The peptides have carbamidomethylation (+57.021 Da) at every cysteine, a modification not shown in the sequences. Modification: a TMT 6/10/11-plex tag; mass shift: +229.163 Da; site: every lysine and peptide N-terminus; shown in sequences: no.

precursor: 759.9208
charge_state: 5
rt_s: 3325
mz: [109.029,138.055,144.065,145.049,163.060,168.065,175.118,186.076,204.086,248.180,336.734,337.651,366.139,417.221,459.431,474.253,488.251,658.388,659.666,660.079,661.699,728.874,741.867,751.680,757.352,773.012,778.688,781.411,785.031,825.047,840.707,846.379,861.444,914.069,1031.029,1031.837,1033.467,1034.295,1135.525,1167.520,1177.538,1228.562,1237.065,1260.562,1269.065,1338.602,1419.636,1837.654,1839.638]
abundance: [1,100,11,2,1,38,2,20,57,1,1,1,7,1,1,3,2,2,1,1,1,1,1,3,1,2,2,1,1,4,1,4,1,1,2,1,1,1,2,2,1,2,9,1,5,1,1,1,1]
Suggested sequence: RHEEGHM(ox)LN(HexNAc4Hex4)CTCFGQGR isolated at M+1
Chance of being right: 0.90
Other contenders: none
Explained intensity: 81% | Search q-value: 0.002 | Order not fixed by the main ion series: R1-E4, G5-H6, M7-F13, G14-G16
Fragment annotation:
175.118 → y1
417.221 → y4
781.411 → b4
488.251 → b6^2
138.055 → ox HexNAc fragment
144.065 → ox HexNAc fragment
168.065 → ox HexNAc-2H2O
186.076 → ox HexNAc-H2O
204.086 → ox HexNAc
366.139 → ox HexHexNAc
778.688 → Y0^3
846.379 → Y1^3
914.069 → Y2^3
1167.520 → Y0^2
1269.065 → Y1^2

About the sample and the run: The sample originates from Mus musculus. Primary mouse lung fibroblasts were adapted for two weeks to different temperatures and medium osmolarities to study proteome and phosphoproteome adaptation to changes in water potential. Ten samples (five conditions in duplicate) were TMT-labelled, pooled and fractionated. Sample conditions: material: primary lung fibroblasts; tmt channels: control, hypoosmotic, hyperosmotic, low temperature, high temperature (duplicates) mixed in one run. The protein sample was treated with trypsin for digestion. MS/MS on Q Exactive, fragmentation by HCD.